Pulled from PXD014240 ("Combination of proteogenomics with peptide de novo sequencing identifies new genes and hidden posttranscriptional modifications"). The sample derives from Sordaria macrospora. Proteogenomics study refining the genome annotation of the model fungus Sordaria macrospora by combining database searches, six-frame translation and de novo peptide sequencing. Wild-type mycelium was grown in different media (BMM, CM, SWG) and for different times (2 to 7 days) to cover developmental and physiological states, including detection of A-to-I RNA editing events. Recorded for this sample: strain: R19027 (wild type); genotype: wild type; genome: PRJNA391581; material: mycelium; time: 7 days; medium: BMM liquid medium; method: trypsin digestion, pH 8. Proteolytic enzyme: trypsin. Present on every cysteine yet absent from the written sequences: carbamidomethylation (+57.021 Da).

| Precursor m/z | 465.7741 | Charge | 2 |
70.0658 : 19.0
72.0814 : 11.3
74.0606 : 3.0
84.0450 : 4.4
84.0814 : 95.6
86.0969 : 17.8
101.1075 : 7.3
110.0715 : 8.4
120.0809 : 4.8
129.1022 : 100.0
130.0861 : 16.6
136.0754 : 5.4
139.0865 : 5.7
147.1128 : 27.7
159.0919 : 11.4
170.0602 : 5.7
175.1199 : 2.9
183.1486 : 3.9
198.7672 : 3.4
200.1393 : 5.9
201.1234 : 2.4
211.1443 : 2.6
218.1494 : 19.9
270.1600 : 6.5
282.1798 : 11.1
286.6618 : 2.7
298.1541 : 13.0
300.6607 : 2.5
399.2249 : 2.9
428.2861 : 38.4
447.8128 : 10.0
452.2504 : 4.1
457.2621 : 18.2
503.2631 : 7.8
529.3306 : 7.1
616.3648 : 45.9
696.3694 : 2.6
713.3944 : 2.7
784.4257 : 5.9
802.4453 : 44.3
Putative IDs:
* KWSTPLAK | 99%
Elemental formula: C44H71N11O11 | Calculated mass: 929.5335 Da | Cleavages seen: 7 of 7 | Source protein: Protein arginine methyltransferase NDUFAF7 (SMACR_02243, A0A8S8ZHP6) | Taxon: Sordaria macrospora | Observed mass: 929.534 Da | Residues whose order the peaks leave open: none
Peaks accounted for: 70.0658 (imm(P)); 74.0606 (imm(T)); 84.0814 (imm(K-NH3)); 86.0969 (imm(L/I)); 101.1075 (a1); 129.1022 (y1-H2O); 130.0861 (y1-NH3); 147.1128 (y1); 159.0919 (imm(W)); 183.1486 (int(PL-CO)); 200.1393 (y2-H2O); 201.1234 (y2-NH3); 211.1443 (int(PL)); 218.1494 (y2); 282.1798 (int(PLA)); 298.1541 (b2-NH3); 300.6607 (b5^2); 399.2249 (int(STPL)); 428.2861 (y4); 457.2621 (precursor-NH3^2); 503.2631 (b4); 529.3306 (y5); 616.3648 (y6); 696.3694 (b6-NH3); 713.3944 (b6); 784.4257 (b7); 802.4453 (y7)